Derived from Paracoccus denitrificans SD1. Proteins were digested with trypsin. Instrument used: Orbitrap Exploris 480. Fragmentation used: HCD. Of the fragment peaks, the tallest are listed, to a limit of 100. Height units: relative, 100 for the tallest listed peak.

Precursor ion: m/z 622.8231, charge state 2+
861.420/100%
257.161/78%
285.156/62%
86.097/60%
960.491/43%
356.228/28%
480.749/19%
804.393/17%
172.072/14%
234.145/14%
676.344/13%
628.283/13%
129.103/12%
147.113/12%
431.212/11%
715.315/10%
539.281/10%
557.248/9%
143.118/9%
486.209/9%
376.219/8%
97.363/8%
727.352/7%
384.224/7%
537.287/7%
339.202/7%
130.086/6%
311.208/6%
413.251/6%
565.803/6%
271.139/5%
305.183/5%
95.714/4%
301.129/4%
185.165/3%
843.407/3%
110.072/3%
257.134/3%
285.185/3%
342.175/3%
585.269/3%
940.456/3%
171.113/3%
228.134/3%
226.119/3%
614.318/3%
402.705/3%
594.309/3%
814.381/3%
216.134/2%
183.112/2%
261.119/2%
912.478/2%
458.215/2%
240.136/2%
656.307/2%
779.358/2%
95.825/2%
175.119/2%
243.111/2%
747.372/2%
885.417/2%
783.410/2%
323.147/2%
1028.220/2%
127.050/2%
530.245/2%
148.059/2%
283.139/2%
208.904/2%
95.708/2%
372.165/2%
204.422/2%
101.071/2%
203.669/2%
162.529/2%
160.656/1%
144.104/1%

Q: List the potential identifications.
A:
1) GGGLVGGAHYAASK (0.99)

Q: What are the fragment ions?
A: 147.11 is y1 | 234.15 is y2 | 305.18 is y3 | 376.22 is y4 | 539.28 is y5 | 676.34 is y6 | 747.37 is y7 | 804.39 is y8 | 402.71 is y8²⁺ | 861.42 is y9 | 431.21 is y9²⁺ | 960.49 is y10 | 480.75 is y10²⁺ | 537.29 is y11²⁺ | 565.80 is y12²⁺ | 594.31 is y13²⁺ | 172.07 is b3 | 285.16 is b4 | 384.22 is b5 | 940.46 is b11 | 129.10 is y1-H2O | 130.09 is y1-NH3 | 216.13 is y2-H2O | 843.41 is y9-H2O | 257.16 is a4 | 356.23 is a5 | 614.32 is p-NH3²⁺ | 143.12 is int GL-CO | 171.11 is int GL | 228.13 is int GGL | 301.13 is int HY | 323.15 is int GGAH | 372.17 is int AHY | 86.10 is imm(L/I) | 110.07 is imm(H)